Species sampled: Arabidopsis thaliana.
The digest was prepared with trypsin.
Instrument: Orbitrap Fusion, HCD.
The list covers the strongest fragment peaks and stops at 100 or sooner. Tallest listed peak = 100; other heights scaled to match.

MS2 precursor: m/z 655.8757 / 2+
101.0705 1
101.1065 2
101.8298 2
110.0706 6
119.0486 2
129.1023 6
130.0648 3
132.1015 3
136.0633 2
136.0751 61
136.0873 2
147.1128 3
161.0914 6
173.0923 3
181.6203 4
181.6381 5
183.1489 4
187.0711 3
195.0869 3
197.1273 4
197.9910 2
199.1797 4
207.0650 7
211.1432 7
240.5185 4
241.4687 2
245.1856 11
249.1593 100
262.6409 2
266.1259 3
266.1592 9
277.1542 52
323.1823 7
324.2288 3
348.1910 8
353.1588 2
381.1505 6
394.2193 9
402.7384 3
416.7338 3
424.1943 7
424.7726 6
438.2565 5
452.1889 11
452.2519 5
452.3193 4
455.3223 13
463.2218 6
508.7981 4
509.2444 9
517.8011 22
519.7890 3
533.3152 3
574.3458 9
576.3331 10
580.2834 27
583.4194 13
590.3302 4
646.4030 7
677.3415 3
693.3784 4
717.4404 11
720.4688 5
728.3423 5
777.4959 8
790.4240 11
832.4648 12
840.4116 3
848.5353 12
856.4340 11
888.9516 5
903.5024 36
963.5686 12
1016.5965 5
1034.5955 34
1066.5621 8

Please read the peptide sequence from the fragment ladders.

The precursor ion at m/z 655.8757 carries charge 2+, so its neutral mass is 1309.737 Da.

Stepping through the y ions from the C-terminus, beginning from water plus a proton (19.018):
y1 132.1015: +113.0837 = L/I
y2 245.1856: +113.0841 = L/I
y4 455.3223: +210.1367 = possibly L/I + P (order not shown)
y5 583.4194: +128.0971 = K
y6 720.4688: +137.0494 = H
y7 777.4959: +57.0271 = G
y8 848.5353: +71.0394 = A
y9 963.5686: +115.0333 = D
y10 1034.5955: +71.0269 = A
What remains between the final y ion and the whole peptide (MH+)? 276.15 = possibly L/I + Y (order not shown)

Reading from the N-terminal end, the b series starts at a proton (1.007):
b2 277.1542: +276.1469 = possibly L/I + Y (order not shown)
b3 348.1910: +71.0368 = A
b4 463.2218: +115.0308 = D
b 728.3423: +265.1205 = possibly H + Q (order not shown)
b 856.4340: +128.0917 = K
b 1066.5621: +210.1281 = possibly L/I + P (order not shown)
MH+ minus water minus the last b ion: 226.17 = maybe L/I + L/I

These steps get as far as <gap 276.1469>ADAGHK<gap 210.1281>LL, leaving the gaps open. Read L as L or I.

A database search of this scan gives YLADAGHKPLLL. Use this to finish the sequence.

YL weighs 276.147, for the gap of 276.1469.
PL weighs 210.137, for the gap of 210.1281.
Total: 1309.739 Da calculated, 1309.737 Da from the precursor.

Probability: 0.99
Annotated peaks:
249.1593  a2
136.0751  imm Y
277.1542  b2
1034.5955  y10
517.8011  y10 2+
455.3223  y4
583.4194  y5
963.5686  y9
848.5353  y8
856.4340  b8
245.1856  y2
394.2193  int(AGHK)
574.3458  y11 2+
266.1592  int(HK)
777.4959  y7
348.1910  b3
1066.5621  b10
211.1432  int(PL)
323.1823  int(GHK)
424.7726  y8 2+
110.0706  imm H
463.2218  b4
381.1505  int(DAGH)
720.4688  y6
728.3423  b7
1016.5965  y10-H2O
452.3193  int(KPLL)
508.7981  y10-H2O 2+
183.1489  int(PL-CO)
590.3302  b11 2+
324.2288  int(PLL)
266.1259  int(AGH)
187.0711  int(AD)
195.0869  int(GH)
132.1015  y1
101.1065  imm K